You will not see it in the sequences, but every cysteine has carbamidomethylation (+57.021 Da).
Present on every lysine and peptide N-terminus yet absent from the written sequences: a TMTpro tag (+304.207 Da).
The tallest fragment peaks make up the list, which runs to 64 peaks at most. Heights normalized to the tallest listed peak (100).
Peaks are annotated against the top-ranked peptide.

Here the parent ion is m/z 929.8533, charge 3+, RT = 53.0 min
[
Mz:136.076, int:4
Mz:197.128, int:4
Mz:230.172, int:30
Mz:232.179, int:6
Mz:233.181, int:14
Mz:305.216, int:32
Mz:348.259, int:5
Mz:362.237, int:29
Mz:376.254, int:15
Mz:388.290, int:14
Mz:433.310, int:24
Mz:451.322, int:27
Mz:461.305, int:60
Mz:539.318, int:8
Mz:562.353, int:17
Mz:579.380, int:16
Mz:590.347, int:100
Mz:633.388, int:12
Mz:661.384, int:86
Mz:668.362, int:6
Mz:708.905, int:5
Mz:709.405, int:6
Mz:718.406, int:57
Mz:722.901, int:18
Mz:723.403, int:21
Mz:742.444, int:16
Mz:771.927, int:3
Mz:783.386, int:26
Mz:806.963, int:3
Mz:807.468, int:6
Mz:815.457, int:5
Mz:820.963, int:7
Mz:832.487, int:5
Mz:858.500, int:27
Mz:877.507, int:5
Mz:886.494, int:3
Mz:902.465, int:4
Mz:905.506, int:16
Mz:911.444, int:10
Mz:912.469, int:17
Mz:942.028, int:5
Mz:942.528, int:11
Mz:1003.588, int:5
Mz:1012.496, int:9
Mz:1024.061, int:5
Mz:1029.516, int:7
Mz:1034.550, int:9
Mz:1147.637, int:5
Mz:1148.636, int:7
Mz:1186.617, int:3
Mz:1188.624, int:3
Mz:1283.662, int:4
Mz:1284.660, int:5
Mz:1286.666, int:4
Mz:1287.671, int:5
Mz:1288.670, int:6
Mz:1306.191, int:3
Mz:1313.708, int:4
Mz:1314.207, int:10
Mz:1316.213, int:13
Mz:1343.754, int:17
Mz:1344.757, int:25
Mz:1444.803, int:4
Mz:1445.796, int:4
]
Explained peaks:
m/z 451.322: y1
m/z 579.380: y2
m/z 742.444: y3
m/z 905.506: y4
m/z 1034.550: y5
m/z 1147.637: y6
m/z 1343.754: y8
m/z 376.254: b1
m/z 539.318: b2
m/z 668.362: b3
m/z 783.386: b4
m/z 911.444: b5
m/z 1012.496: b6
m/z 1444.803: b7
m/z 722.901: b7 2+
m/z 820.963: b9 2+
m/z 877.507: b10 2+
m/z 942.028: b11 2+
m/z 433.310: y1-H2O
m/z 562.353: y2-NH3
m/z 348.259: a1
m/z 136.076: Y immonium
m/z 305.216: tag ion
m/z 723.403: b7 2+ isotope
m/z 942.528: b11 2+ isotope
m/z 1148.636: y6 isotope
m/z 1344.757: y8 isotope
m/z 1445.796: b7 isotope
Best hit: AYEDQTKPVLEYYQK
Est. probability: 99%
Elemental formula: C110[13C]21H202N22[15N]6O37
Monoisotopic mass: 2786.5312 Da
Error: +2.5 ppm
Bond coverage: 13 of 14
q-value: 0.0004
From protein: GTP:AMP phosphotransferase AK3, mitochondrial (AK3, Q9UIJ7)
Position in protein: 175-189
Residues the ladder does not order: P8-V9

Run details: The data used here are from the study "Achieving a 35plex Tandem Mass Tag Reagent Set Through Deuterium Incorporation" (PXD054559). Sample: Homo sapiens. Sample conditions: material: cells. Protein cleavage by trypsin. Fragmentation was carried out by HCD.